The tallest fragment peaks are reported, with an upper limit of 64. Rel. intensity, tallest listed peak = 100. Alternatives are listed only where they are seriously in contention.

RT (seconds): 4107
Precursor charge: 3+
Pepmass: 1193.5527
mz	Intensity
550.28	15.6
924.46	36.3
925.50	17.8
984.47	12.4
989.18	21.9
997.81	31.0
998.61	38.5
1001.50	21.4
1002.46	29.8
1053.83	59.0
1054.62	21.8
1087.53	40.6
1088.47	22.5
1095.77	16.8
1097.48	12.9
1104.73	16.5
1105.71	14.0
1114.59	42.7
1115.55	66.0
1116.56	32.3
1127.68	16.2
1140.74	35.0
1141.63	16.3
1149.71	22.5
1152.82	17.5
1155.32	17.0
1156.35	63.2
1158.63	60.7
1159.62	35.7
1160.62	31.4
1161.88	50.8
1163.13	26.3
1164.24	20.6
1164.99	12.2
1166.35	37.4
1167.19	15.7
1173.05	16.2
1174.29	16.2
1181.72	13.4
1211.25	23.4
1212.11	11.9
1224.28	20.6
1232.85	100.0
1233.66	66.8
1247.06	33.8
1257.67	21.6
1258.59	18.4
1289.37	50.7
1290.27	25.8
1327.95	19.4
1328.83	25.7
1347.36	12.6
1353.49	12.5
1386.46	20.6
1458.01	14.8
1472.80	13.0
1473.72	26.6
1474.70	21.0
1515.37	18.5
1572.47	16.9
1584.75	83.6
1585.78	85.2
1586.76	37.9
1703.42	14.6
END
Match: YMHKVIN[+0.9840]DLPSC[+71.0371]PC[+71.0371]SYPTEVAYSTADIFDR (weak, 50%); YMHKVINDLPSC[+71.0371]PC[+71.0371]SYPTEVAYSTADIFDR as its M+1 isotope (very weak, 20%)
Deamidation and a 13C precursor both add about 1 Da.
Peak assignments for the first candidate: 550.28 is y4; 924.46 is y8; 1087.53 is y9; 1158.63 is y10; 1257.67 is y11; 1584.75 is y14; 1053.83 is y18(2+); 1140.74 is y19(2+); 1232.85 is y21(2+); 1289.37 is y22(2+); 1095.77 is y28(3+); 1002.46 is b8; 1115.55 is b9; 1473.72 is b12; 997.81 is b16(2+); 1161.88 is b19(2+); 1211.25 is b20(2+); 1247.06 is b21(2+); 1458.01 is b25(2+); 1515.37 is b26(2+); 984.47 is b8-18; 989.18 is b16-18(2+); 925.50 is y8 isotope; 1088.47 is y9 isotope; 1116.56 is b9 isotope; 1159.62 is y10 isotope; 1258.59 is y11 isotope; 1474.70 is b12 isotope; 1585.78 is y14 isotope

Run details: Taxonomy: Mus musculus. Sample conditions: material: purified recombinant protein (ISM1-His); genotype: recombinant His-tagged Ism1; method: LC-MS, 6220 time-of-flight. Enzymatic digestion was performed using trypsin. For these spectra the fragmentation method was CID. Low-resolution MS/MS; allow 0.5 m/z on fragment masses.